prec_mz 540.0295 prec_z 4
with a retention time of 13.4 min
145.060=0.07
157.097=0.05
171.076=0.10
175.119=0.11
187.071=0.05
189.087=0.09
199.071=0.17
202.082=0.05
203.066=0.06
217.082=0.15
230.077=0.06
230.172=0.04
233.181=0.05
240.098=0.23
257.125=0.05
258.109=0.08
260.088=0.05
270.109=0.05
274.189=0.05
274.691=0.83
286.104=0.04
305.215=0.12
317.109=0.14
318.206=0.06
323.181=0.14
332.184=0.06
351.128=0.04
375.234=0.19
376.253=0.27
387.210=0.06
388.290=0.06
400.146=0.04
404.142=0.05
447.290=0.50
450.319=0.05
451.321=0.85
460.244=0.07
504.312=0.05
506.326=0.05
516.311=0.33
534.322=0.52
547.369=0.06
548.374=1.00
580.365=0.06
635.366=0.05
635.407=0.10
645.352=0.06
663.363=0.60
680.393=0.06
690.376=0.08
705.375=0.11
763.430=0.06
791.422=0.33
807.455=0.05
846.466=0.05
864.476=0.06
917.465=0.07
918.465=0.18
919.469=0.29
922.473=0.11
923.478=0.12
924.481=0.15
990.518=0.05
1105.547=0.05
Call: (tmtpro)-AASEQQADTSGGDSPK(tmtpro)
Reliability: 99%
Other candidates: -
Modified residues: a TMTpro tag on the N-terminus and a TMTpro tag on K16
Elemental formula: C76[13C]14H147N21[15N]4O35
Precursor error: +2.1 ppm
Bond coverage: 12 of 15
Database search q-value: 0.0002
Source protein: Forkhead box protein K1 (FOXK1, P85037)
Protein positions: 286-301
Order not fixed by the main ion series: Q6-A7, T9-S10, G12-D13
Identified fragments:
y2	548.374
y1	451.321
y2^2	274.691
b4	663.363
b3	534.322
b2	447.290
b3-H2O	516.311
b5	791.422
b1	376.253
internal-EQ-H2O	240.098
internal-SE-H2O	199.071
internal-SE	217.082
internal-SGGD	317.109
tag ion	305.215
y3	635.407
internal-TS-H2O	171.076
internal-TS	189.087
internal-EQ	258.109
internal-SG	145.060
b4-H2O	645.352
y6	864.476
a5	763.430
y3^2	318.206
internal-GGD	230.077
internal-DS	203.066
y6-H2O	846.466
internal-AD	187.071
internal-QQ	257.125
b8	1105.547
b7	990.518
a3	506.326
internal-GDS	260.088
internal-SGG	202.082
y5	807.455
a4	635.366

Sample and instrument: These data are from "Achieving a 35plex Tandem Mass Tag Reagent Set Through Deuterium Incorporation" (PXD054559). The sample analysed here came from Homo sapiens. Conditions of this sample: material: cells. The enzyme used for digestion was trypsin. Ion dissociation was performed by HCD.